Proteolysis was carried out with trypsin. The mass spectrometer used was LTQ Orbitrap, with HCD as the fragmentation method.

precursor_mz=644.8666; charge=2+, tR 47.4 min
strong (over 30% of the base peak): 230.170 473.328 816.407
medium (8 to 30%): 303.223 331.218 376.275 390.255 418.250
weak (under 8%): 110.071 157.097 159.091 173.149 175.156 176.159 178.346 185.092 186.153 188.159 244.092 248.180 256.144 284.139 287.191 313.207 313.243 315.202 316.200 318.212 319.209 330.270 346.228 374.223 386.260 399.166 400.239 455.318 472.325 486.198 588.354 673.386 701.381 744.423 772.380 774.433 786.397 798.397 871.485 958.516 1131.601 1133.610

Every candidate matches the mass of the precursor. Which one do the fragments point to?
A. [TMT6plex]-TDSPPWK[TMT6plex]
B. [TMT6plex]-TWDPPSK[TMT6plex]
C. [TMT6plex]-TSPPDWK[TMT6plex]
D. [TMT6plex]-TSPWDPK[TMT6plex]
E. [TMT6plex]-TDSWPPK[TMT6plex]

[TMT6plex]-TSPWDPK[TMT6plex], candidate D. b and y ions matched: 3 for A, 3 for B, 6 for C, 10 for D and 5 for E.

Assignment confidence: 99%
Annotation: int SP-CO 157.097; Imm-W 159.091; int SP 185.092; intact tag 230.170; int PW-CO 256.144; int PW 284.139; a1 303.223; b1 331.218; y1 376.275; a2 390.255; int PWD 399.166; b2-H2O 400.239; b2 418.250; y2-H2O 455.318; y2 473.328; int SPWD 486.198; y3 588.354; a4 673.386; b4 701.381; y4 774.433; b5-H2O 798.397; b5 816.407; y5 871.485; y6 958.516